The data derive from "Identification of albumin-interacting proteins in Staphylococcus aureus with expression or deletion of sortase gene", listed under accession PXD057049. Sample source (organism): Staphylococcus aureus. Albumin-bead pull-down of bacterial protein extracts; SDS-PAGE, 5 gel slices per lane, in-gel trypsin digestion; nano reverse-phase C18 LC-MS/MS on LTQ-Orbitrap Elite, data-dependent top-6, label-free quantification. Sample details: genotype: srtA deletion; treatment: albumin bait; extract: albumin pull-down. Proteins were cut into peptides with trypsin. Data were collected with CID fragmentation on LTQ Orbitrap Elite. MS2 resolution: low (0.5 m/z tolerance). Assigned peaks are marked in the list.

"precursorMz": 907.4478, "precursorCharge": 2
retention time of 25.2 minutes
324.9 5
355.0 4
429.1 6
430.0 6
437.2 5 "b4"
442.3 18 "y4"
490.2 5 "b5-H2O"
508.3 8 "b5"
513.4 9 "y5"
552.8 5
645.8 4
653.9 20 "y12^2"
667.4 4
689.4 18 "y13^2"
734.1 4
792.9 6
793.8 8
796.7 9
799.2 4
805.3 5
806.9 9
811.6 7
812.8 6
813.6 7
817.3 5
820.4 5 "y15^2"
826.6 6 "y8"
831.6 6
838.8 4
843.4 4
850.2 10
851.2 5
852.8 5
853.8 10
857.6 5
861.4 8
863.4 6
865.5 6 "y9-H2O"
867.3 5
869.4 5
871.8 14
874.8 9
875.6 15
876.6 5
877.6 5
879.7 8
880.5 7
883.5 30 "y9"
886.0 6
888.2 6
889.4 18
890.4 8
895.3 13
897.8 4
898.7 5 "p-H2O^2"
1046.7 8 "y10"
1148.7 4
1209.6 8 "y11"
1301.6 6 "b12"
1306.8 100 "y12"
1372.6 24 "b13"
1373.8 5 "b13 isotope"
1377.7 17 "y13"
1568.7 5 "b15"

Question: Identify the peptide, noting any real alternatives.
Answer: SSYVAPYYGQNAAPVAR (confident, 99%)

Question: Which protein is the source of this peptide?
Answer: Uncharacterized lipoprotein SAV2368 (SAV2368, Q99RQ9), residues 101 to 117.